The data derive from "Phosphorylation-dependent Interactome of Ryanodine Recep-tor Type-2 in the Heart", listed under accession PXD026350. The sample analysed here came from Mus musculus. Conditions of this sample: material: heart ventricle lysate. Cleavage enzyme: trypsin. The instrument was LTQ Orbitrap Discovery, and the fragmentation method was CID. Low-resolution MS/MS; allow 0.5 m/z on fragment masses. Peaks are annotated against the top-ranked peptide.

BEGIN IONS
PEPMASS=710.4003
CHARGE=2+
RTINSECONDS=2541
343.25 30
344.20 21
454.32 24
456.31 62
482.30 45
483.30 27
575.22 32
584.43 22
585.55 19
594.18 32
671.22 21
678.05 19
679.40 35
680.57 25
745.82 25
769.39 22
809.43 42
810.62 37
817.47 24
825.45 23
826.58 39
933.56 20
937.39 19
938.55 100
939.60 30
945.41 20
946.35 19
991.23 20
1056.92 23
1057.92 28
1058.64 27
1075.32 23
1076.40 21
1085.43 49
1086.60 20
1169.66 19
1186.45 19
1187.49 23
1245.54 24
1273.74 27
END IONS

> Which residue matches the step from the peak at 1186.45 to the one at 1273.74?
A residue mass of 87.03, that of serine (S), matches the observed gap of 87.29.

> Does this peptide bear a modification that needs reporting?
Negative.

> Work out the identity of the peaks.
809.43 = b7; 1085.43 = b9 +EF; 1186.45 = b10 +T; 1273.74 = b11 +S; 1169.66 = b10-NH3; 454.32 = a4; 482.30 = y4 or b4; 594.18 = b10(2+) or y5-NH3; 938.55 = y8 or b8; 1086.60 = b9 M+1

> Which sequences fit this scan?
RLVLPTEEFTSK (0.99)

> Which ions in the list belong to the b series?
b7, b9, b10 and b11.

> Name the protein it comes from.
von Willebrand factor A domain-containing protein 8 (Vwa8, Q8CC88), residues 1203 to 1214.

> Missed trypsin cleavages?
1, C-terminal to R1.

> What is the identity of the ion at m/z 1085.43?
m/z 1085.43 is identified as b9, representing the first 9 residues (RLVLPTEEF), charge 1+.